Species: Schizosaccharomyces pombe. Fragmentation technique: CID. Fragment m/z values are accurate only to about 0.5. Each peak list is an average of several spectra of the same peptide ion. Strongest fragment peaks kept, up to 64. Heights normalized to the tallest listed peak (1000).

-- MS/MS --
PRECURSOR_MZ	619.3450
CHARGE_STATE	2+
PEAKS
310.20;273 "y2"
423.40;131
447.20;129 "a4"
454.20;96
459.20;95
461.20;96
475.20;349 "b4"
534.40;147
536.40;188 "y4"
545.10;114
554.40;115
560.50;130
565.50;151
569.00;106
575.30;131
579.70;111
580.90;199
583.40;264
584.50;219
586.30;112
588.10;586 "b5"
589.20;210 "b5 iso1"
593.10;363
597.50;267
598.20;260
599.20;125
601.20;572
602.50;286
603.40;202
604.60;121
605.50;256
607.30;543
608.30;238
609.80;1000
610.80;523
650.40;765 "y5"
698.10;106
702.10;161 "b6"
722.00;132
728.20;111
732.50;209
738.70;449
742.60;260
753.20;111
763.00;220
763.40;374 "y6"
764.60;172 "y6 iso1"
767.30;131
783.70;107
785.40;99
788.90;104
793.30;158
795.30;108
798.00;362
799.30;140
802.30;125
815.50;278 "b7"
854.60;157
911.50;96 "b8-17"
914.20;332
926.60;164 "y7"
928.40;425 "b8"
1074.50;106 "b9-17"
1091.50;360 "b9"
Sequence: Q[-17.0265]SLYLNLLYK
Match probability: 99%
Other candidates: none
Mods: cyclisation to pyroglutamate on Q1
Calculated mass: 1236.6754 Da
Intensity explained: 31%
Taxon: Schizosaccharomyces pombe
Stretches of unproven order: Q1-L3